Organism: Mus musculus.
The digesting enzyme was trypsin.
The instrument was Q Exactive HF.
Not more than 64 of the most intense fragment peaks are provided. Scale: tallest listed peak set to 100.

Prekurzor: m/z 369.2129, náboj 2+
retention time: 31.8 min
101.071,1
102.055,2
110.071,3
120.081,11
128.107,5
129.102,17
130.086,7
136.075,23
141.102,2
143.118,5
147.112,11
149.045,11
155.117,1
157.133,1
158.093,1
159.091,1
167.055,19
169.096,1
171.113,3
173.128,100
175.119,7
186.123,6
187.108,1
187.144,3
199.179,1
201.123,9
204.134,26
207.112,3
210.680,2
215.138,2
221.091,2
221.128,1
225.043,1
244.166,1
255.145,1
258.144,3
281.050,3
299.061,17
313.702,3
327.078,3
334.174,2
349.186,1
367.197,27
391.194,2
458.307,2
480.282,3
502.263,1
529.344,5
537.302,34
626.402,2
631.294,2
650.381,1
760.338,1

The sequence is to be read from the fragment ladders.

From precursor m/z 369.2129 and charge 2+, the neutral mass comes to 736.411 Da.

y fragments, read from the C-terminus, starting with one water and one proton (19.018):
y1 147.112: +128.094 = K
y2 204.134: +57.022 = G
y3 367.197: +163.063 = Y
y4 480.282: +113.085 = L/I
y5 537.302: +57.020 = G
y6 650.381: +113.079 = L/I
Last y -> MH+ (whole peptide): 87.04 = S

b series, N-terminal residue first, counted from a proton (1.007):
b2 201.123: +200.116 = a gap, perhaps L/I + S, or T + V
b3 258.144: +57.021 = G

The spectrum matches SLGLYGK, whose calculated mass is 736.412 Da. The masses do not tell L from I, so that choice is not read from the ladders.

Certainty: confident
Ion assignments: 129.10 -> y1-H2O, 130.09 -> y1-NH3, 136.08 -> Y immonium, 143.12 -> internal-LG-CO, 147.11 -> y1, 171.11 -> internal-LG, 173.13 -> a2, 186.12 -> y2-H2O, 187.11 -> y2-NH3, 201.12 -> b2, 204.13 -> y2, 221.09 -> internal-YG, 258.14 -> b3, 334.17 -> internal-GLY, 349.19 -> y3-H2O, 367.20 -> y3, 391.19 -> internal-GLYG, 480.28 -> y4, 537.30 -> y5, 650.38 -> y6